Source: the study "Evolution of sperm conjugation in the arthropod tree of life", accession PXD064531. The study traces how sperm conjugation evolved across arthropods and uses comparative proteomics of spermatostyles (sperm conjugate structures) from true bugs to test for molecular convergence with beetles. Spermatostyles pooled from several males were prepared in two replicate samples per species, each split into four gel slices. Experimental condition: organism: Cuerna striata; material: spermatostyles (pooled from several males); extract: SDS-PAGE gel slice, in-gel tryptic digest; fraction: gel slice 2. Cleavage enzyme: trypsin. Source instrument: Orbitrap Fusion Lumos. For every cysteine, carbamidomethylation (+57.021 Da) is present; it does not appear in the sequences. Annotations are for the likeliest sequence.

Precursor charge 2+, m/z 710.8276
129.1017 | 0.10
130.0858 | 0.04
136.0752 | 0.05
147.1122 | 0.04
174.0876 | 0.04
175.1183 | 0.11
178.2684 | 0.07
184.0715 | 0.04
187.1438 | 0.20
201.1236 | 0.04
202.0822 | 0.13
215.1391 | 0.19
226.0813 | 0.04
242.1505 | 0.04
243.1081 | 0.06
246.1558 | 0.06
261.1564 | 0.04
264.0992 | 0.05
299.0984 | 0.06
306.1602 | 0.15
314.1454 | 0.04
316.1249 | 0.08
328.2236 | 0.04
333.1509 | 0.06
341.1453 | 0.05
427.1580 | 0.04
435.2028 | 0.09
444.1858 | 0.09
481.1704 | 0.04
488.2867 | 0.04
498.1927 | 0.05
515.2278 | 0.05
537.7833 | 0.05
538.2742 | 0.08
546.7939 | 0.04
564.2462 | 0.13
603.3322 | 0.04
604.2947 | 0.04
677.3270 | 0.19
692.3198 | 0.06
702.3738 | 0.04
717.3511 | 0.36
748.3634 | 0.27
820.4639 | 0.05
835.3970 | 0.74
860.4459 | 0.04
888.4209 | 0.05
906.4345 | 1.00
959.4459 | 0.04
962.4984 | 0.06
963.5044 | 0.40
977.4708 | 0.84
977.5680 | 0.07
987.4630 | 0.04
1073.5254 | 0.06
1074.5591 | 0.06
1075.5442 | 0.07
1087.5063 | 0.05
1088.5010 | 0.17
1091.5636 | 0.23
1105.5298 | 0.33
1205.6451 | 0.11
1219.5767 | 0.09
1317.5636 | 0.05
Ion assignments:
  175.1183 y_1
  306.1602 y_2
  435.2028 y_3
  564.2462 y_4
  677.3270 y_5
  748.3634 y_6
  835.3970 y_7
  906.4345 y_8
  977.4708 y_9
  1105.5298 y_10
  1219.5767 y_11
  202.0822 b_2
  316.1249 b_3
  444.1858 b_4
  515.2278 b_5
  888.4209 y_8-H2O
  1087.5063 y_10-H2O
  1088.5010 y_10-NH3
  184.0715 b_2-H2O
  299.0984 b_3-NH3
  427.1580 b_4-NH3
  498.1927 b_5-NH3
  174.0876 a_2
  243.1081 internal-NQ
  314.1454 internal-NQA
Match: NSNQAASAIEEMR
Match confidence: 99%
PTMs: none
Chemical formula: C55H93N19O23S
Calculated mass: 1419.6412 Da
Share of listed intensity explained: 61%
Cleavages seen: 11 of 12
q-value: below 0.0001